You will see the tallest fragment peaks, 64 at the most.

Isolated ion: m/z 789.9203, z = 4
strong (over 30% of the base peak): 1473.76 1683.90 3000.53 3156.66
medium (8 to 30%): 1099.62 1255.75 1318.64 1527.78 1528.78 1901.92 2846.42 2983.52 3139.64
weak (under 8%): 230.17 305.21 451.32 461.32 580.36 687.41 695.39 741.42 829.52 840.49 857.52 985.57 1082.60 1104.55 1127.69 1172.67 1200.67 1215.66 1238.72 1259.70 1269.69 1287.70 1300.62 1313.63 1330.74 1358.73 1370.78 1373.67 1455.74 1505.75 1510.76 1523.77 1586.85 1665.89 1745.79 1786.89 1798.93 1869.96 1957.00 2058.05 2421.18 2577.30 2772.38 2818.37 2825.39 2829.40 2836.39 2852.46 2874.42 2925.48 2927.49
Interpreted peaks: 451.32 -> y1 +K[TMTpro], 580.36 -> y2 +E, 695.39 -> y3 +D, 1127.69 -> y4 +K[TMTpro], 1255.75 -> y5 +Q, 1370.78 -> y6 +D, 1586.85 -> y8 +SE, 1683.90 -> y9 +P, 1798.93 -> y10 +D, 1869.96 -> y11 +A, 1957.00 -> y12 +S, 2058.05 -> y13 +T, 461.32 -> b1 +[TMTpro]-R, 687.41 -> b3 +PE, 857.52 -> b5 +AV, 985.57 -> b6 +Q, 1099.62 -> b7 +N, 1200.67 -> b8 +T, 1287.70 -> b9 +S, 1358.73 -> b10 +A, 1473.76 -> b11 +D, 1786.89 -> b14 +PSE, 1901.92 -> b15 +D, 2577.30 -> b18 +QK[TMTpro]D, 1238.72 -> y5-NH3, 1665.89 -> y9-H2O, 741.42 -> b4-NH3, 840.49 -> b5-NH3, 1269.69 -> b9-H2O, 1455.74 -> b11-H2O, 829.52 -> a5, 1172.67 -> a8, 1259.70 -> a9, 1330.74 -> a10, 3156.66 -> p, 305.21 -> tag ion
What it could be:
- [TMTpro]-RPEAVQNTSADPSEDQK[TMTpro]DEK[TMTpro] (confidence 99%)
Mods: a TMTpro tag on the N-terminus, a TMTpro tag on K17 and a TMTpro tag on K20
Matched intensity: 60%
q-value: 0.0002
Protein match: cGMP-dependent 3',5'-cyclic phosphodiesterase (Pde2a, Q01062)
Residues: 189-208
Residues the ladder does not order: P2-E3, A4-V5, S13-E14

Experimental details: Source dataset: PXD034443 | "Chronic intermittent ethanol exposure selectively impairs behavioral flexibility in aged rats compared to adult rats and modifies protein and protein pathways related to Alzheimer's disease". The sample was sourced from Rattus norvegicus. Recorded for this sample: material: hippocampus; time: young adult (8 weeks old at start); tmt mix: ethanol gavage and water gavage rats; fraction: 16. The enzyme used for digestion was trypsin. MS used: Q Exactive HF.